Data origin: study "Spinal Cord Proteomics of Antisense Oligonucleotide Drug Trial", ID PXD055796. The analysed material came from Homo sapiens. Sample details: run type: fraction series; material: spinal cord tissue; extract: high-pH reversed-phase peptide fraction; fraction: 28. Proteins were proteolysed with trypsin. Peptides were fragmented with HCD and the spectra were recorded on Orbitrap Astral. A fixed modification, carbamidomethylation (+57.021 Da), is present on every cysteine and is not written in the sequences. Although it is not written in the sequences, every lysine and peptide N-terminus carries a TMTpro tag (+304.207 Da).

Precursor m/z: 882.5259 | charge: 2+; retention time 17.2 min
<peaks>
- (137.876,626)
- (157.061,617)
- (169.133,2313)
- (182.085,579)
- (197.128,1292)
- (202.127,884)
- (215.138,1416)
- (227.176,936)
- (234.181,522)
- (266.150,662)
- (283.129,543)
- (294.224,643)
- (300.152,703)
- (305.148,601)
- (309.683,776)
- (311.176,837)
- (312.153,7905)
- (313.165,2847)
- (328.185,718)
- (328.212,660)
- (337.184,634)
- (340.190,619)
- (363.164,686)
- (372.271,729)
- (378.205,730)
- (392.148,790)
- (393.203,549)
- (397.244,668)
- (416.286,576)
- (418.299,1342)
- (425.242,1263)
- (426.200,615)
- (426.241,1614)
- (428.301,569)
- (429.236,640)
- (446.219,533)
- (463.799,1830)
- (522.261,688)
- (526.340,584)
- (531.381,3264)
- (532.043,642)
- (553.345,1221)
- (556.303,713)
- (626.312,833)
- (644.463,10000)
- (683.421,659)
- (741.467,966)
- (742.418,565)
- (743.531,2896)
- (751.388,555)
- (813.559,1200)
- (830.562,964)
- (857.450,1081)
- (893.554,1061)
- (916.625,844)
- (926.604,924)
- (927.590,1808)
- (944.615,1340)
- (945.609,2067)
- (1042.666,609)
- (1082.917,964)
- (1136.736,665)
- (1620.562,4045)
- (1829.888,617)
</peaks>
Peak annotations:
y1 +Y 182.085
y2 +T 283.129
b1 +L 418.299
b2 +L 531.381
b3 +I 644.463
b4 +V 743.531
b5 +S 830.562
b6 +N 944.615
y3-H2O 378.205
b6-H2O 926.604
b6-NH3 927.590
int(PVD) 312.153
int(VDI) 328.185
int(PVDI) 425.242
int(NPVD) 426.200
Possible sequences:
1) LLIVSNPVDILTY (confidence 0.85)
2) LIIVSNPVDILTY (confidence 0.15)
Modifications: only the fixed ones; Elemental formula: C77[13C]7H139N15[15N]2O23; Calculated monoisotopic mass: 1763.0405 Da; Matched intensity: 42%; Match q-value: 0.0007; Residues whose order the peaks leave open: P7-L11